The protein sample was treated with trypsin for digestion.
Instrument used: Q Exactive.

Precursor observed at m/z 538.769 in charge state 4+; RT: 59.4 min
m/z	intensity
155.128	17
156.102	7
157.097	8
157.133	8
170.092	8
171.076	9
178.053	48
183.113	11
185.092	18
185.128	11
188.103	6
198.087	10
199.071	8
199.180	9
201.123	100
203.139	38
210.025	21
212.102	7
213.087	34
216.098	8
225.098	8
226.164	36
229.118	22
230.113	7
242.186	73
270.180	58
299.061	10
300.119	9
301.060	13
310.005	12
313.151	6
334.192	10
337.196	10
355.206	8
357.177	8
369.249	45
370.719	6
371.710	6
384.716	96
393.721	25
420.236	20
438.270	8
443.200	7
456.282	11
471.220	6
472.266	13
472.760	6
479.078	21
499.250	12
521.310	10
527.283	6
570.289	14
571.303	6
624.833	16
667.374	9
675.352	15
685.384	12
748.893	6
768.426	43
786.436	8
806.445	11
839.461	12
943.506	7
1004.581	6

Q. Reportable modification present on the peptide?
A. Yes. To report: a heavy SILAC label on K15 and a heavy SILAC label on K19.

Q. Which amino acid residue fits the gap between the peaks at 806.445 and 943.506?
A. Measured gap 137.061 versus residue mass 137.059: a match to histidine (H).

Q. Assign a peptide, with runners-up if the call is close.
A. DLQSPDFTTGFHSDK[Label:13C(6)15N(2)]IEAK[Label:13C(6)15N(2)] [secure]

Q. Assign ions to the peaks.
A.
* 201.123 = a2
* 226.164 = y2
* 229.118 = b2
* 155.128 = y1
* 624.833 = y11²⁺
* 675.352 = y12²⁺
* 570.289 = y15³⁺
* 472.266 = y8²⁺
* 806.445 = y7
* 337.196 = y3-H2O
* 300.119 = internal SPD
* 357.177 = b3
* 355.206 = y3
* 443.200 = internal TGFH
* 943.506 = y8
* 313.151 = internal QSP
* 748.893 = y13²⁺

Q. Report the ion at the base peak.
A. The annotation at m/z 201.123 is a2, which stands for the first 2 residues (DL), charge 1+, minus CO.

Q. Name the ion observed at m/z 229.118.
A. The annotation at m/z 229.118 is b2, which stands for the first 2 residues (DL), charge 1+.

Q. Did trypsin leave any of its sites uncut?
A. No site was missed.

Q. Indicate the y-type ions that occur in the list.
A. y1, y2, y3, y7, y8, y11, y12, y13 and y15.